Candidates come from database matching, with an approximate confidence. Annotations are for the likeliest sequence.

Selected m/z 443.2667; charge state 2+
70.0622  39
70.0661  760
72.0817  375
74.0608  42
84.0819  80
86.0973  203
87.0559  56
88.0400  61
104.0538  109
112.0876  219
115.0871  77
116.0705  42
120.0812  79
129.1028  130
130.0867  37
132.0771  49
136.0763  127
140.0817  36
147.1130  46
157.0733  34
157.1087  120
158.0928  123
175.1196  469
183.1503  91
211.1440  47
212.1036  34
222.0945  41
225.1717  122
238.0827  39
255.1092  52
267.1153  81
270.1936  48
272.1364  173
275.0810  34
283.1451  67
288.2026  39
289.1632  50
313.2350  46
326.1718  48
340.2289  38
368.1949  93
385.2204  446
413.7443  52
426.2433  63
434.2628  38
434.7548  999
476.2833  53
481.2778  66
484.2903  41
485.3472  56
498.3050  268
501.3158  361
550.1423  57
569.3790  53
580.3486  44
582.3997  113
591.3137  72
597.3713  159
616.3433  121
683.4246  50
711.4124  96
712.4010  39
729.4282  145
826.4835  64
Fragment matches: 175.1196 is y1 | 289.1632 is y2 | 501.3158 is y4 | 616.3433 is y5 | 729.4282 is y6 | 270.1936 is b2 | 385.2204 is b3 | 498.3050 is b4 | 597.3713 is b5 | 711.4124 is b6 | 157.1087 is y1-18 | 158.0928 is y1-17 | 272.1364 is y2-17 | 484.2903 is y4-17 | 712.4010 is y6-17 | 368.1949 is b3-17 | 481.2778 is b4-17 | 580.3486 is b5-17 | 569.3790 is a5 | 683.4246 is a6 | 434.2628 is precursor-18^2 | 434.7548 is precursor-17^2 | 72.0817 is Imm-V | 86.0973 is Imm-L/I | 87.0559 is Imm-N | 88.0400 is Imm-D | 112.0876 is Imm-R-17
Interpretation: RLDIVNR 0.99
Mods: none
Elemental formula: C37H68N14O11
Calculated monoisotopic mass: 884.5192 Da
Matched intensity: 62%
Bond coverage: 6 of 6
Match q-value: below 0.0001
Neutral mass: 884.519 Da

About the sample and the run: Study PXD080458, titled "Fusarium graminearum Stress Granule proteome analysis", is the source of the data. organism=Fusarium graminearum. Sample conditions: extract: stress granule-enriched fraction. Proteins were digested with trypsin. Instrument | Q Exactive.